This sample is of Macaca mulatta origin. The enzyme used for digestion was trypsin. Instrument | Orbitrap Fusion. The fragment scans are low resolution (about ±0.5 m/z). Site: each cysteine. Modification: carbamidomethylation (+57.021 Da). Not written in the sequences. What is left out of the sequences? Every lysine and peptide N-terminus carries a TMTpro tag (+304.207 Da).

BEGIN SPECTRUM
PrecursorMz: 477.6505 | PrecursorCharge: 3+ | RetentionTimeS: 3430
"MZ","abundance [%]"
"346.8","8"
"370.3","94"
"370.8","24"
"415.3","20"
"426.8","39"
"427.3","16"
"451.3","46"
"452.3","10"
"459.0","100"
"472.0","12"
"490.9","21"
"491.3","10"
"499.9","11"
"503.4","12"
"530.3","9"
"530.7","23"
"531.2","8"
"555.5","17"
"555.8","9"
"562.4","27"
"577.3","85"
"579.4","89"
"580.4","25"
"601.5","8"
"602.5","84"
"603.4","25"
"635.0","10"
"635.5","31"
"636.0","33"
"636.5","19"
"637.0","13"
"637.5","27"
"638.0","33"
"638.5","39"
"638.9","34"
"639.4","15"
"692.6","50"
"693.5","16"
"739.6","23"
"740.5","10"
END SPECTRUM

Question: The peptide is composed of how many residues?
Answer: Length: 7 residues.

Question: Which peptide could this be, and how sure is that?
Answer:
  VVVHLQK	0.99

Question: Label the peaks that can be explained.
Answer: 451.3 [y1], 579.4 [y2], 692.6 [y3], 346.8 [y3²⁺], 415.3 [y4²⁺], 503.4 [b2], 602.5 [b3], 739.6 [b4], 370.3 [b4²⁺], 426.8 [b5²⁺], 490.9 [b6²⁺], 562.4 [y2-NH3], 472.0 [p-H2O³⁺], 452.3 [y1 13C], 580.4 [y2 13C], 603.4 [b3 13C], 693.5 [y3 13C], 740.5 [b4 13C]

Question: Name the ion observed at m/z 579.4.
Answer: Assignment for m/z 579.4: y2, i.e. the last 2 residues (QK), charge 1+.

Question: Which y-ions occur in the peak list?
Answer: y1, y2, y3 and y4.